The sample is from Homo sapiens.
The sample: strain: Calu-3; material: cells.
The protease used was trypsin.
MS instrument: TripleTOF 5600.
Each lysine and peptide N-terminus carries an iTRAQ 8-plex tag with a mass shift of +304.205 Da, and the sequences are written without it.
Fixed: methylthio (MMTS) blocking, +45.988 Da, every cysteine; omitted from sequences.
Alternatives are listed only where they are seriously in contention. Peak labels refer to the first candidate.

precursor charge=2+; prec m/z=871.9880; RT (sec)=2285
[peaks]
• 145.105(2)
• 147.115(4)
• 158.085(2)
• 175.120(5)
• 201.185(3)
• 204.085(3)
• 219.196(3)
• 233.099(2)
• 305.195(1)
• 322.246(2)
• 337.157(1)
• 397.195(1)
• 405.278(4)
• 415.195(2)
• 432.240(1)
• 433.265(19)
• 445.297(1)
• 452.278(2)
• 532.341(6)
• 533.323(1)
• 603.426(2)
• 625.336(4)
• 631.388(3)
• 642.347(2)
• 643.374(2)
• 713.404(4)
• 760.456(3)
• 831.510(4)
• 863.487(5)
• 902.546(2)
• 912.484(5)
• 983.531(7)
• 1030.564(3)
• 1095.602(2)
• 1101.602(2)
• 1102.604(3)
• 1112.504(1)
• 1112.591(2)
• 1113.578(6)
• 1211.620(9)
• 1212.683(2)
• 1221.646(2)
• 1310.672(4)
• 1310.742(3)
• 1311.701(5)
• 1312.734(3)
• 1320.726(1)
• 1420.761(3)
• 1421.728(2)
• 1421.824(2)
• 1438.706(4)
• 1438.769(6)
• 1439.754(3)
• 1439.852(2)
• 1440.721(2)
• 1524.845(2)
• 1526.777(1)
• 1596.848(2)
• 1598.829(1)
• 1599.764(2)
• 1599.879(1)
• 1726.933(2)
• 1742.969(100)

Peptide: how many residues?
13 residues in total.

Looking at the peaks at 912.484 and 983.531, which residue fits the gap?
gap=71.047; residue=alanine (A); residue mass=71.037

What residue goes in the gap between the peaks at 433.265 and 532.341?
gap=99.076; residue=valine (V); residue mass=99.068

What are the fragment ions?
y1 at 175.12 | y5 at 642.35 | y6 at 713.40 | y8 at 912.48 | y9 at 983.53 | y10 at 1112.59 | y11 at 1211.62 | b1 at 433.27 | b2 at 532.34 | b4 at 760.46 | b7 at 1030.56 | b8 at 1101.60 | y3-NH3 at 415.20 | y5-NH3 at 625.34 | b11-H2O at 1421.82 | a1 at 405.28 | p-NH3^2+ at 863.49 | p at 1742.97

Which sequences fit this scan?
QVVEAAQAPIQER
Certainty: 99%

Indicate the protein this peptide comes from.
Ladinin-1 (LAD1, O00515), residues 100 to 112.

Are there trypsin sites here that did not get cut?
No, none.